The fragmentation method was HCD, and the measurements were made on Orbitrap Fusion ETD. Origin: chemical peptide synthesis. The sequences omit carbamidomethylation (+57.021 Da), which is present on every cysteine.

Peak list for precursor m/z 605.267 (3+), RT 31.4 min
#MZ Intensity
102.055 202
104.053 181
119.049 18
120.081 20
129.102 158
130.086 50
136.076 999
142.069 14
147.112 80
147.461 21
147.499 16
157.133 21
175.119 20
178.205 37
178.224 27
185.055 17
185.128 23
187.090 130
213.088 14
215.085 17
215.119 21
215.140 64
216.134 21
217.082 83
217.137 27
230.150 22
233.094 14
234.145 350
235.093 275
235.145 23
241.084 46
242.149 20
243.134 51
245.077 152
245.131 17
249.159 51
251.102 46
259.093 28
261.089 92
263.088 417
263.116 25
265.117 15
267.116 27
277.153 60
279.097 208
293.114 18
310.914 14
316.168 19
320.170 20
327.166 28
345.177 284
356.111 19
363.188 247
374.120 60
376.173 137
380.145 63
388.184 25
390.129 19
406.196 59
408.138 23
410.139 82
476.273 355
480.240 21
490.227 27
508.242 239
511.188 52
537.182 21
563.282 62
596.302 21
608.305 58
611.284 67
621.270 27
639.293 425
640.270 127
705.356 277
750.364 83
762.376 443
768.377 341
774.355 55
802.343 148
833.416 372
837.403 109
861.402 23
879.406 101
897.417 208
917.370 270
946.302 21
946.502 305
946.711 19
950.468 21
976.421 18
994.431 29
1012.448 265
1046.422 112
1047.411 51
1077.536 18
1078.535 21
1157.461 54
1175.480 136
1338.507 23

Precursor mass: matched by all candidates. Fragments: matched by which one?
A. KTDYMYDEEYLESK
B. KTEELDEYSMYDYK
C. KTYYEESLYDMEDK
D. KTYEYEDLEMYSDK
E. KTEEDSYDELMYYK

Which one? A, KTDYMYDEEYLESK.

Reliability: secure
Peaks accounted for: 102.055: imm E; 104.053: imm M; 129.102: y(1)-H2O+; 130.086: y(1)-NH3+; 136.076: imm Y; 147.112: y(1)+; 215.140: int LE-CO; 216.134: y(2)-H2O+; 217.082: int TD; 230.150: b(2)+; 234.145: y(2)+; 235.145: y(2)+ isotope; 241.084: int EE-H2O; 243.134: int LE; 245.077: int DE; 249.159: int YL-CO; 251.102: int DY-CO; 259.093: int EE; 265.117: int EY-CO; 277.153: int YL; 279.097: int DY; 293.114: int EY; 320.170: y(5)++; 327.166: b(3)-H2O+; 345.177: b(3)+; 356.111: int DEE-H2O; 363.188: y(3)+; 374.120: int DEE; 376.173: y(6)-NH3++; 380.145: int TDY; 388.184: int EYL-H2O; 390.129: int YDE-H2O; 406.196: int EYL; 408.138: int YDE; 410.139: int DYM; 476.273: y(4)+; 480.240: a(4)+; 490.227: b(4)-H2O+; 508.242: b(4)+; 511.188: int TDYM; 537.182: int YDEE; 621.270: b(5)-H2O+; 750.364: y(6)-H2O+; 768.377: y(6)+; 774.355: a(6)+; 802.343: b(6)+; 879.406: y(7)-H2O+; 897.417: y(7)+; 917.370: b(7)+; 994.431: y(8)-H2O+; 1012.448: y(8)+; 1046.422: b(8)+; 1047.411: b(8)+ isotope; 1157.461: b(9)-H2O+; 1338.507: b(10)+